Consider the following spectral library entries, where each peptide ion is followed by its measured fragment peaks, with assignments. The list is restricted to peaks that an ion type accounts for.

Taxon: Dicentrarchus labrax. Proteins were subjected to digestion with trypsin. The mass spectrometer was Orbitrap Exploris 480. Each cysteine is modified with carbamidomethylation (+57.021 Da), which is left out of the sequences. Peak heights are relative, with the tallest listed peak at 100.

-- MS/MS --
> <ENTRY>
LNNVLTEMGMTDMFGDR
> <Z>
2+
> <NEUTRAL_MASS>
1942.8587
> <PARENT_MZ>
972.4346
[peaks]
120.0808 = 15 imm F; 158.0924 = 5 y1-NH3
175.1193 = 34 y1; 185.1641 = 4 internal-VL-CO
186.1239 = 20 internal-NV-CO; 200.1401 = 5 a2
211.1080 = 8 b2-NH3; 213.1599 = 4 internal-VL
214.1189 = 12 internal-NV; 228.1345 = 62 b2
229.0936 = 18 internal-NN; 325.1495 = 8 b3-NH3
327.2030 = 7 internal-NVL; 328.1620 = 22 internal-NNV
342.1777 = 75 b3; 347.1675 = 12 y3
413.2508 = 26 a4; 424.2196 = 10 b4-NH3
441.2466 = 37 b4; 494.2357 = 11 y4
537.3094 = 5 b5-NH3; 625.2768 = 34 y5
740.2992 = 10 y6; 784.4201 = 4 b7
841.3503 = 18 y7; 1029.4144 = 71 y9
1160.4591 = 60 y10; 1271.4897 = 8 y11-H2O
1289.4967 = 42 y11; 1372.5236 = 4 y12-H2O
1390.5471 = 100 y12; 1485.6191 = 11 y13-H2O
1503.6321 = 97 y13; 1602.6945 = 11 y14
Probability: 99%